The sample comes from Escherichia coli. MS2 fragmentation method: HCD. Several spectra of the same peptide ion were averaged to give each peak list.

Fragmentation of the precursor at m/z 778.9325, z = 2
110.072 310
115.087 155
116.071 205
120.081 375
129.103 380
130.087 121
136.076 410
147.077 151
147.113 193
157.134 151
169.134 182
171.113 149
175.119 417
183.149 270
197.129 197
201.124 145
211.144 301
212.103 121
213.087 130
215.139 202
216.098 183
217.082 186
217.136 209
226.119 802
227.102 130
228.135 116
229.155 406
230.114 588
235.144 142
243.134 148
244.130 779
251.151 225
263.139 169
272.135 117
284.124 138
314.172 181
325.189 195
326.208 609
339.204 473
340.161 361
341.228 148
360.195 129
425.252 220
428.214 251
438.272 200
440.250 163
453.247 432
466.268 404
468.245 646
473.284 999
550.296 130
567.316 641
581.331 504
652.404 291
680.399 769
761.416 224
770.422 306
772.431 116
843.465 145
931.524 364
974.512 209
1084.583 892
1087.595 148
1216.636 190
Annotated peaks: a2 = 157.134, y1 = 175.119, y2-NH3 = 272.135, b3 = 341.228, y3 = 360.195, b4-NH3 = 453.247, y4 = 473.284, p-NH3++ = 770.422, y7 = 772.431, y8 = 843.465, y9 = 974.512, b10 = 1084.583, y10 = 1087.595, y11 = 1216.636
Candidate: AIREIMALADLANR, almost certain
Modified residues: none
Calculated mass: 1555.8504 Da
Intensity explained: 23%
Order not shown by the fragments: A1-R3, L8-D10, A12-N13